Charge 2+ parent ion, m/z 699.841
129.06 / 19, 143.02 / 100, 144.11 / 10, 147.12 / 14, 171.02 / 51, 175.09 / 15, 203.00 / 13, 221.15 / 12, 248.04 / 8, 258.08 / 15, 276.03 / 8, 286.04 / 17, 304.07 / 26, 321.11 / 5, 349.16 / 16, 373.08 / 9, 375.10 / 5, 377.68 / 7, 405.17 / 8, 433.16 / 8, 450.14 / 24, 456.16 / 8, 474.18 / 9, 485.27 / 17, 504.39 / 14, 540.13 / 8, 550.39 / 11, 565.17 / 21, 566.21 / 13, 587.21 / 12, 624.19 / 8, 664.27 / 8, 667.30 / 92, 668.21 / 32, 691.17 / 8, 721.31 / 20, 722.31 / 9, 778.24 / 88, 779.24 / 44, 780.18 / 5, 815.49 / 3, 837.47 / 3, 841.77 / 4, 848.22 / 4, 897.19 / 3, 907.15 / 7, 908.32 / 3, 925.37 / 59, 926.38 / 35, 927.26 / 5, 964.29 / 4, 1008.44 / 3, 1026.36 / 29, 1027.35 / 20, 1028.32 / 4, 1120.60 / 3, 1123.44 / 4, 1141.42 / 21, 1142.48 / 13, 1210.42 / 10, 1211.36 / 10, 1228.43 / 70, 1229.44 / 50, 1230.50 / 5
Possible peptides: {"AVSDTFGGVDTTTK": "99%"}
Mods: none | Chemical formula: C59H95N15O24 | Monoisotopic mass: 1397.6674 Da | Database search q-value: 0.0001 | Residues whose order the peaks leave open: A1-V2
Peak annotations: 129.06 is y1-H2O | 143.02 is a2 | 147.12 is y1 | 171.02 is b2 | 248.04 is y2 | 258.08 is b3 | 349.16 is y3 | 373.08 is b4 | 433.16 is y4-NH3 | 450.14 is y4 | 456.16 is b5-H2O | 474.18 is b5 | 565.17 is y5 | 664.27 is y6 | 721.31 is y7 | 722.31 is y7 M+1 | 778.24 is y8 | 779.24 is y8 M+1 | 925.37 is y9 | 926.38 is y9 M+1 | 1008.44 is y10-H2O | 1026.36 is y10 | 1027.35 is y10 M+1 | 1141.42 is y11 | 1142.48 is y11 M+1 | 1210.42 is y12-H2O | 1228.43 is y12 | 1229.44 is y12 M+1

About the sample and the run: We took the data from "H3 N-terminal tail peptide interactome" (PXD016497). The biological source of the sample is Xenopus laevis. Recorded for this sample: material: egg extract; extract: biotinylated H3.3 N-terminal tail peptide pull-down, streptavidin beads. The proteins were cleaved with trypsin. Acquisition: HCD on Orbitrap Fusion. Low-resolution MS/MS; allow 0.5 m/z on fragment masses.